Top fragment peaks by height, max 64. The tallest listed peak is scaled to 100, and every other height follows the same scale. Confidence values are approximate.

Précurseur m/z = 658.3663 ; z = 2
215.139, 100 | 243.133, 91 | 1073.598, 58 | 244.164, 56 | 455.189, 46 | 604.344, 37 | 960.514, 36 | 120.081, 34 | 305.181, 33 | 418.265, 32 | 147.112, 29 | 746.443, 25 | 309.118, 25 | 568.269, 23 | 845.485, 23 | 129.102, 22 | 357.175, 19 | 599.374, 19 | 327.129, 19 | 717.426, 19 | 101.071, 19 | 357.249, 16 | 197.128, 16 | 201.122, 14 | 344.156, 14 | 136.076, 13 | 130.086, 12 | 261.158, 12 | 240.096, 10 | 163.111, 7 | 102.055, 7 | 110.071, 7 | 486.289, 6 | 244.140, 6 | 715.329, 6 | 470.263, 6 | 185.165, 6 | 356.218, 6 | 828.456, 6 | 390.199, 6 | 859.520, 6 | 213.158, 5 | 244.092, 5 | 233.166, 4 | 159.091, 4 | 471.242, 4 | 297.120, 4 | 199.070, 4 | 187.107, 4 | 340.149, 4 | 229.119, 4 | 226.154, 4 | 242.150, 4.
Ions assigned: y1 at 147.112, y3 at 305.181, y4 at 418.265, y5 at 604.344, y6 at 717.426, y7 at 845.485, y8 at 960.514, y9 at 1073.598, b2 at 243.133, b3 at 356.218, b4 at 471.242, y1-H2O at 129.102, y1-NH3 at 130.086, y7-NH3 at 828.456, a2 at 215.139, internal LD-CO at 201.122, internal LD at 229.119, internal QL at 242.150, internal DQ at 244.092, internal LDQ at 357.175, internal LDQL at 470.263, immonium Q at 101.071, immonium E at 102.055, immonium W at 159.091
Call: LELDQLWIGTK
Conf.: 99%
Lower-ranked matches: n/a
Molecular formula: C61H98N14O18
Precursor error: -0.2 ppm
Share of listed intensity explained: 59%
Cleavages seen: 8 of 10
Protein's organism: Nezara viridula
Observed mass: 1314.718 Da
Residues whose order the peaks leave open: L1-E2, G9-T10

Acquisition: This one is from Nezara viridula. Digest: trypsin. Data acquired on Q Exactive Plus.